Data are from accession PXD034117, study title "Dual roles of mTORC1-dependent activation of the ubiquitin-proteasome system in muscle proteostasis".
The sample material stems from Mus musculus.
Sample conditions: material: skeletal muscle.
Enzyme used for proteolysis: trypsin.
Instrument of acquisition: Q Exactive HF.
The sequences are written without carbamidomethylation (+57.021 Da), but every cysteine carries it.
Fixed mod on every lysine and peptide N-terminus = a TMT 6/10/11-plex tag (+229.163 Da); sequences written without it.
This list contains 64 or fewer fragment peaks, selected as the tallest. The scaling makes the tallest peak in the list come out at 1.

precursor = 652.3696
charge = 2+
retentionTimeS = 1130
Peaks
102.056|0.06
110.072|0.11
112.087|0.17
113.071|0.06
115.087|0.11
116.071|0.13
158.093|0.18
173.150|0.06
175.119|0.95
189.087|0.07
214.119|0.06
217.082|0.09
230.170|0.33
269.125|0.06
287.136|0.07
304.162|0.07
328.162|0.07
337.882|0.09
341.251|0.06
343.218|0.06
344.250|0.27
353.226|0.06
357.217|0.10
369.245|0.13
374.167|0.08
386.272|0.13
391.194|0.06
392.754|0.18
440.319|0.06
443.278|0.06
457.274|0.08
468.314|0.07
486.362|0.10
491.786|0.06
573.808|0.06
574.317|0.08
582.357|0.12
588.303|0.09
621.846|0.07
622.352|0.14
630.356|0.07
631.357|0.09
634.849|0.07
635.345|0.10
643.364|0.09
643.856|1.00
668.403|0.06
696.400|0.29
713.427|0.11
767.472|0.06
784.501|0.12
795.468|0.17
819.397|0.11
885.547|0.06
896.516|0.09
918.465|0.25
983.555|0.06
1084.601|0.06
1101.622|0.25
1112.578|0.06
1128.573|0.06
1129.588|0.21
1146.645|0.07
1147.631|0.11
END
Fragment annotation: y1 at 175.119 | y2 at 304.162 | y3 at 391.194 | y7 at 819.397 | y8 at 918.465 | b1 at 386.272 | b4 at 713.427 | b4^2+ at 357.217 | b6^2+ at 457.274 | y1-17 at 158.093 | y2-17 at 287.136 | y3-17 at 374.167 | b2-17 at 468.314 | b3-17 at 582.357 | b4-17 at 696.400 | b5-17 at 795.468 | b6-17 at 896.516 | b7-17 at 983.555 | b7-18^2+ at 491.786 | prec-18^2+ at 643.364 | prec-17^2+ at 643.856 | int TS at 189.087 | int VN at 214.119 | int SE at 217.082 | int VNN at 328.162 | immonium E at 102.056 | immonium R-17 at 112.087 | whole tag at 230.170
Best candidate: RVNNVTSER (confidence 0.99)
Molecular formula: C50[13C]4H95N18[15N]O18; Protein: Nebulin (Neb, A0A571BF58); Location: 5735-5743; Organism: Mus musculus